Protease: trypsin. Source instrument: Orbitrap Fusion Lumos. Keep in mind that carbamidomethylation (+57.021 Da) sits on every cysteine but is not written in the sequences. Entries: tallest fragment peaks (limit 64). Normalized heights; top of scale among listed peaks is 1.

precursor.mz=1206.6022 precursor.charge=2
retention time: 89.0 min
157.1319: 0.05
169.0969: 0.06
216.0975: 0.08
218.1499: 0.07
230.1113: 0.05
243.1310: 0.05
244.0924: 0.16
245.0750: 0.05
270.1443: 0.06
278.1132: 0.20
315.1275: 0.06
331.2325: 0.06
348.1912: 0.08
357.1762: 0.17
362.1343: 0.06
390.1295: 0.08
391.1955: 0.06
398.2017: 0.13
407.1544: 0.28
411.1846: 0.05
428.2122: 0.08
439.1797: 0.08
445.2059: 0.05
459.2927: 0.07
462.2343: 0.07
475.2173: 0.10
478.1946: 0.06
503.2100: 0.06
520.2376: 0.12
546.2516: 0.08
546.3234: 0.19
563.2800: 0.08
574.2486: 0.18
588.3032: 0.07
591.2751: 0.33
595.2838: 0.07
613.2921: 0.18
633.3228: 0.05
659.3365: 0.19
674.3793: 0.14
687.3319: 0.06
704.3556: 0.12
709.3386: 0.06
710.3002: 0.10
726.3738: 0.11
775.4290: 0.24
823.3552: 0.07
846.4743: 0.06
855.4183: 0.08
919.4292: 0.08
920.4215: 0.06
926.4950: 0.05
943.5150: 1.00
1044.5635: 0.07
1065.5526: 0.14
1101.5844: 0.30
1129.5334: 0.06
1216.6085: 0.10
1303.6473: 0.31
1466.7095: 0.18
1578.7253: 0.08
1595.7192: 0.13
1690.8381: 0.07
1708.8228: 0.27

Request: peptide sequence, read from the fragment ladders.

The 2+ precursor ion, m/z 1206.6022, has neutral mass 2411.190 Da.

y ions: C-terminus first, starting mass water plus a proton (19.018):
y2 218.1499: +199.1321 = possibly A + K (order not shown)
y3 331.2325: +113.0826 = L/I
y4 459.2927: +128.0602 = Q
y5 546.3234: +87.0307 = S
y6 674.3793: +128.0559 = Q
y7 775.4290: +101.0497 = T
y8 846.4743: +71.0453 = A
y9 943.5150: +97.0407 = P
y10 1044.5635: +101.0485 = T
y11 1101.5844: +57.0209 = G
y12 1216.6085: +115.0241 = D
y13 1303.6473: +87.0388 = S
y14 1466.7095: +163.0622 = Y
y16 1708.8228: +242.1133 = possibly E + L/I, or N + Q (order not shown)
Taking the last y ion from MH+ leaves 703.37 = a gap of unknown composition

Series: b; read from: N-terminus; start: a proton (1.007):
b? 348.1912: +347.1839 = a gap of unknown composition
b? 462.2343: +114.0431 = N
b? 591.2751: +129.0408 = E
b? 704.3556: +113.0805 = L/I

These steps get as far as [347.1839 Da]NEL[242.1133 Da]YSDGTPATQSQL[199.1321 Da], leaving the gaps open. Mass does not tell L from I, so L stands for either.

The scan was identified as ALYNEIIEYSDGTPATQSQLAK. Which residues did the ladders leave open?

ALY weighs 347.185, for the gap of 347.1839.
IE weighs 242.127, for the gap of 242.1133.
AK weighs 199.132, for the gap of 199.1321.
The peptide's calculated mass is 2411.186 Da.

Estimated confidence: 0.99
Fragment assignments:
mz,ion
218.15,y2
331.23,y3
459.29,y4
546.32,y5
674.38,y6
775.43,y7
846.47,y8
943.52,y9
1044.56,y10
1101.58,y11
1216.61,y12
1303.65,y13
1466.71,y14
1708.82,y16
348.19,b3
462.23,b4
591.28,b5
704.36,b6
926.50,y9-NH3
1578.73,y15-NH3
1690.84,y16-H2O
445.21,b4-NH3
574.25,b5-NH3
687.33,b6-NH3
157.13,a2
563.28,a5
169.10,int(PA)
216.10,int(QS)
230.11,int(TQ)
243.13,int(EI)
244.09,int(NE)
270.14,int(TPA)
278.11,int(YN)
357.18,int(NEI)
391.20,int(LYN)
398.20,int(PATQ)
407.15,int(YNE)
520.24,int(LYNE)
613.29,int(PATQSQ)